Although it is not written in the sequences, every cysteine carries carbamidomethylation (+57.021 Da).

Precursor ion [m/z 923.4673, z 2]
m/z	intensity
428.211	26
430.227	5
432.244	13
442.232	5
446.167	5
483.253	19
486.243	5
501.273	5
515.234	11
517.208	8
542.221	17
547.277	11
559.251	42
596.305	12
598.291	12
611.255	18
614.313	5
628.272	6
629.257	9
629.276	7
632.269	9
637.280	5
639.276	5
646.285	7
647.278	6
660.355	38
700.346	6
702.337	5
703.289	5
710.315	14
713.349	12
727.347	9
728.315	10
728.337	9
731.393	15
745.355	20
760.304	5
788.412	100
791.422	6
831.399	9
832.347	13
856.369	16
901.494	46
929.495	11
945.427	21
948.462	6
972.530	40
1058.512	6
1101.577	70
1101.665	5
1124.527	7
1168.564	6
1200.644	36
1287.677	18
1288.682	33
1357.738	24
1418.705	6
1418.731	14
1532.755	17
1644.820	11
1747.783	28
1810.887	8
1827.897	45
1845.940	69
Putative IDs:
#1 AIENMSVEALGALDGDLK | firm
Precursor mass error: +0.6 ppm
Matched intensity: 55%
Bond coverage: 13 of 17
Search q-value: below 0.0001
Neutral mass: 1844.920 Da
Residues whose order the peaks leave open: A1-I2, G15-K18
Peak annotations:
y4: 432.244
y5 +D: 547.277
y6 +L: 660.355
y7 +A: 731.393
y8 +G: 788.412
y9 +L: 901.494
y10 +A: 972.530
y11 +E: 1101.577
y12 +V: 1200.644
y13 +S: 1287.677
y14 +M: 1418.731
y15 +N: 1532.755
y16++ +E: 831.399
b4: 428.211
b5 +M: 559.251
b6 +S: 646.285
b7 +V: 745.355
b9 +EA: 945.427
b10 +L: 1058.512
b5-NH3: 542.221
b6-H2O: 628.272
b6-NH3: 629.257
b7-H2O: 727.347
b7-NH3: 728.337
b12-H2O: 1168.564

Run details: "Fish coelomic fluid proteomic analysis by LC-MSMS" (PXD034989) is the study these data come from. The enzyme used for digestion was trypsin. Recorded on timsTOF Pro.